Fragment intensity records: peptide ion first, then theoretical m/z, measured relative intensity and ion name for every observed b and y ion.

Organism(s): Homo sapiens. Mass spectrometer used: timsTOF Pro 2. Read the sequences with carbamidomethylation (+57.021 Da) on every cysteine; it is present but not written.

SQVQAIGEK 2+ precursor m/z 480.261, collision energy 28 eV
216.098 25 b2
315.166 14 b3
333.177 14 y3
443.225 21 b4
446.261 20 y4
514.262 24 b5
517.298 27 y5
627.346 14 b6
645.357 45 y6
684.367 9 b7
744.425 100 y7

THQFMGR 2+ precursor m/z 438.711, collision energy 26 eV
232.140 17 y2
239.114 33 b2
363.181 23 y3
367.172 37 b3
510.249 35 y4
514.241 14 b4
638.308 100 y5
702.303 18 b6
775.367 19 y6

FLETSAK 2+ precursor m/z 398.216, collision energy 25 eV
261.160 9 b2
305.182 17 y3
406.230 23 y4
535.272 100 y5
648.356 69 y6
649.319 10 b6

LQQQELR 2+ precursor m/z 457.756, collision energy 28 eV
242.150 22 b2
288.203 18 y2
370.208 17 b3
417.246 41 y3
498.267 11 b4
545.304 33 y4
673.363 100 y5
801.421 33 y6

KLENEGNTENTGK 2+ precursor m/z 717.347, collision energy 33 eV
305.182 100 y3
371.229 82 b3
614.314 51 b5
649.315 28 y6
785.379 62 b7
820.380 77 y8
1063.465 48 y10
1192.508 42 y11
1230.560 90 b11
1305.592 22 y12

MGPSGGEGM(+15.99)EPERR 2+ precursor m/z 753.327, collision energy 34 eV
430.175 79 b5
557.315 100 y4
616.240 58 b7
686.358 81 y5
890.415 78 y7
1175.434 30 b12

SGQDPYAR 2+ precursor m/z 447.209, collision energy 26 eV
273.119 29 b3
388.146 27 b4
409.219 46 y3
506.272 100 y4
621.299 33 y5
719.299 23 b7
749.358 17 y6
806.379 40 y7

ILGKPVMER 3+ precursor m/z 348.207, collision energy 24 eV
316.165 18 y5(2+)
380.213 15 y6(2+)
408.723 24 y7(2+)
435.202 26 y3
465.266 24 y8(2+)
534.270 13 y4
631.323 100 y5
759.418 13 y6
816.440 21 y7

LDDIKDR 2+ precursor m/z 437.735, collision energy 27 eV
290.146 24 y2
344.145 30 b3
418.241 12 y3
531.325 29 y4
585.324 20 b5
646.352 61 y5
700.351 24 b6
761.379 100 y6

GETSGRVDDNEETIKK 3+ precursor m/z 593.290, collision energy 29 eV
288.119 40 b3
588.274 100 b6
702.360 38 y12(2+)
745.876 86 y13(2+)
747.425 44 y6
796.400 74 y14(2+)
802.369 32 b8
861.468 29 y7
917.396 46 b9
1031.439 30 b10

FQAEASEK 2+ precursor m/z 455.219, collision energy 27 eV
276.134 18 b2
276.155 18 y2
363.187 15 y3
434.225 19 y4
547.251 8 b5
563.267 34 y5
634.283 15 b6
634.304 100 y6
762.363 14 y7
763.326 5 b7

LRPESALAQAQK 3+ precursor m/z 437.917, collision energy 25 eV
270.192 14 b2
273.156 27 y5(2+)
292.164 22 b5(2+)
327.682 14 b6(2+)
329.698 14 y6(2+)
346.208 19 y3
367.245 14 b3
384.224 22 b7(2+)
419.743 20 b8(2+)
474.267 18 y4
483.772 12 b9(2+)
496.288 24 b4
519.291 9 b10(2+)
521.780 13 y10(2+)
545.304 100 y5
583.320 13 b5
654.357 73 b6
658.388 37 y6
729.425 11 y7
767.441 17 b7
816.457 17 y8
838.478 18 b8
966.537 2 b9
1037.574 13 b10

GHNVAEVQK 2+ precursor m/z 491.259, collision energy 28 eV
195.088 20 b2
275.171 25 y2
309.131 29 b3
374.240 15 y3
408.199 19 b4
479.236 31 b5
503.282 19 y4
574.320 57 y5
608.279 13 b6
673.388 55 y6
707.347 43 b7
787.431 100 y7
835.406 17 b8
924.490 14 y8

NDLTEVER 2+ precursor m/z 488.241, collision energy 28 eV
230.077 41 b2
304.162 35 y2
343.161 15 b3
403.230 12 y3
532.273 31 y4
633.320 68 y5
746.404 100 y6
861.431 12 y7